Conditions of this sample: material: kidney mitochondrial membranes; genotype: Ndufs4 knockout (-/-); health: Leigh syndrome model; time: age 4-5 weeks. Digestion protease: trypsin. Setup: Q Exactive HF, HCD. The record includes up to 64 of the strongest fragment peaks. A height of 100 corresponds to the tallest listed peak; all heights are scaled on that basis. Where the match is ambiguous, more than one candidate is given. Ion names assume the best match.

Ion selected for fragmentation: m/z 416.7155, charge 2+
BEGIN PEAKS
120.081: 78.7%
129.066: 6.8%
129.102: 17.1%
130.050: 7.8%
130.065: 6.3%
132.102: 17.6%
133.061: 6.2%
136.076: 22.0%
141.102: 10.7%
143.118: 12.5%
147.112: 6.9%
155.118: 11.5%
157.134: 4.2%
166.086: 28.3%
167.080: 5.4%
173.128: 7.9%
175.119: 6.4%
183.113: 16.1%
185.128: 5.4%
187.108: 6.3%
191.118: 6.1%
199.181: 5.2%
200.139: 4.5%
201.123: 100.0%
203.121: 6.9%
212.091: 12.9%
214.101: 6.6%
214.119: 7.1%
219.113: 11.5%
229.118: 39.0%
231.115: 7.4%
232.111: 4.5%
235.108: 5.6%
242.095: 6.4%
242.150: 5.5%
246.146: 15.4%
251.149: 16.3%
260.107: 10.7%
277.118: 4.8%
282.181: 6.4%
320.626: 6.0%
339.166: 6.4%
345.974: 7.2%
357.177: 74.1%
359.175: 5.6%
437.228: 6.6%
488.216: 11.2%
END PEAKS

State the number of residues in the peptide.
7 residues.

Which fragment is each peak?
132.102 y1
201.123 a2
229.118 b2
246.146 y2
339.166 b3-H2O
357.177 b3
359.175 int. QMV
488.216 b4

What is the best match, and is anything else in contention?
DLQMVNI, 0.95

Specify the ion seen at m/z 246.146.
m/z: 246.146 | Ion: y2 | Description: the last 2 residues (NI), charge 1+

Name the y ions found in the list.
y1 and y2.